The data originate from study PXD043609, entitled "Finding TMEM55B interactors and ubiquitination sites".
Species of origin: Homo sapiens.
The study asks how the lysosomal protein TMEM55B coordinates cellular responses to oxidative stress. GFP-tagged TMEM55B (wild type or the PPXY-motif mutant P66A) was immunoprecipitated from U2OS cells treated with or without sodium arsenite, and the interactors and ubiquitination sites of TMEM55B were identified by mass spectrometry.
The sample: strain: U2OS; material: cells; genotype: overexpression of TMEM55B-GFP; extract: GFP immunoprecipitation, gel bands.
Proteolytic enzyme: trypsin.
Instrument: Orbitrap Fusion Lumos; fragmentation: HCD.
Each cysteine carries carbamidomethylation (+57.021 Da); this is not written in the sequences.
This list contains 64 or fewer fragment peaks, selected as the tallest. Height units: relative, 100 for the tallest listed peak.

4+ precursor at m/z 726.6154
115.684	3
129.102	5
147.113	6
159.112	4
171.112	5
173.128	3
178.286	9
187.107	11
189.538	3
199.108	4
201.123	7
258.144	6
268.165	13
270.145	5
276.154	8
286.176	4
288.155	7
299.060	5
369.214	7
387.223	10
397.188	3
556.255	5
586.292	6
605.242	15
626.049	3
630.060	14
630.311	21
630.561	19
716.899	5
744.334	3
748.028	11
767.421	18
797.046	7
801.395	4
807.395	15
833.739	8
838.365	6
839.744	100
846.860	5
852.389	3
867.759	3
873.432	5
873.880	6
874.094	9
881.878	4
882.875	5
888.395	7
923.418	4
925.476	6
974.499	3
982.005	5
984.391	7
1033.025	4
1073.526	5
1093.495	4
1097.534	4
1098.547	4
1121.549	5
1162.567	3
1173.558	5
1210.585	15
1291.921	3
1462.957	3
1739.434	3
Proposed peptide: VSVTPPEESQNSDTPPRPDRLPLDEK [90%]
Modified residues: none
Calculated mass: 2902.4308 Da
Precursor mass error: +0.6 ppm
Cleavages seen: 11 of 25
From protein: Tyrosine-protein phosphatase non-receptor type 12 (PTPN12, Q05209)
Protein positions: 506-531
Organism: Homo sapiens
Assigned peaks: 147.113 -> y1 | 276.154 -> y2 | 716.899 -> y12^2 | 767.421 -> y13^2 | 925.476 -> y16^2 | 1033.025 -> y18^2 | 1097.534 -> y19^2 | 1210.585 -> y21^2 | 807.395 -> y21^3 | 839.744 -> y22^3 | 873.432 -> y23^3 | 187.107 -> b2 | 286.176 -> b3 | 387.223 -> b4 | 129.102 -> y1-H2O | 258.144 -> y2-H2O | 268.165 -> b3-H2O | 369.214 -> b4-H2O | 159.112 -> a2 | 171.112 -> int. TP-CO | 173.128 -> int. VT-CO | 199.108 -> int. TP | 201.123 -> int. VT | 270.145 -> int. SVT-H2O | 288.155 -> int. SVT